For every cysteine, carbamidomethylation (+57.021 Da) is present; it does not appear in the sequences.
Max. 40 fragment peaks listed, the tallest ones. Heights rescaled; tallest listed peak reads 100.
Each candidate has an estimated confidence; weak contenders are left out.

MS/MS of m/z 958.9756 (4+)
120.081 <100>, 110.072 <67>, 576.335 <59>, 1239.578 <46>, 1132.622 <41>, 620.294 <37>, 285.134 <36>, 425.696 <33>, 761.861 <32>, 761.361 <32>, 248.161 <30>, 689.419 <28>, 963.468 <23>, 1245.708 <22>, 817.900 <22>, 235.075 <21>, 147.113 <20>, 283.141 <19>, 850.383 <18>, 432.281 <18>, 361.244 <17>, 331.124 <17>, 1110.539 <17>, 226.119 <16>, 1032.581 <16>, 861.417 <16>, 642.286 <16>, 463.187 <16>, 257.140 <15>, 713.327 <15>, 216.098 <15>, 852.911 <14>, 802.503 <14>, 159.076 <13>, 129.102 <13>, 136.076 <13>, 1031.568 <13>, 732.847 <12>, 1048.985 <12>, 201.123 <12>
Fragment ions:
* 147.113 = y1 +K
* 248.161 = y2 +T
* 361.244 = y3 +L
* 432.281 = y4 +A
* 576.335 = y6 +GS
* 689.419 = y7 +L
* 802.503 = y8 +L
* 1031.568 = y10 +ND
* 1132.622 = y11 +T
* 1245.708 = y12 +I
* 285.134 = b2 +HF
* 642.286 = b5 +EID
* 713.327 = b6 +A
* 850.383 = b7 +H
* 425.696 = b7++
* 963.468 = b8 +I
* 1110.539 = b9 +F
* 1239.578 = b10 +E
* 620.294 = b10++
* 732.847 = b12++ +PQ
* 761.361 = b13++ +G
* 817.900 = b14++ +I
* 861.417 = b15++ +S
* 1048.985 = b18++ +M[Oxidation]LD
* 129.102 = y1-H2O
* 852.911 = b15-NH3++
* 257.140 = a2
* 159.076 = internal AS
* 201.123 = internal IS
* 216.098 = internal TN
* 226.119 = internal PQ
* 235.075 = internal SM[Oxidation]
* 283.141 = internal PQG
* 331.124 = internal TND
* 463.187 = internal SM[Oxidation]LD
* 110.072 = immonium H
* 120.081 = immonium F
* 761.861 = b13++ isotope
Putative peptide: HFEIDAHIFEPQGISM[Oxidation]LDADASFITNDLLGSALTK
Conf.: high
Formula: C171H262N42O56S
Calculated mass: 3831.8666 Da
Mass error: +1.8 ppm
Bonds covered: 22 of 34
From protein: Inter-alpha-trypsin inhibitor heavy chain H3 (Itih3, Q63416)
Residues: 181-215
Species: Rattus norvegicus
Neutral mass: 3831.873 Da

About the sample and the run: Sample: Rattus norvegicus. The sample: method: nanoLC-MS/MS, data-dependent acquisition, label-free. Protein cleavage by trypsin.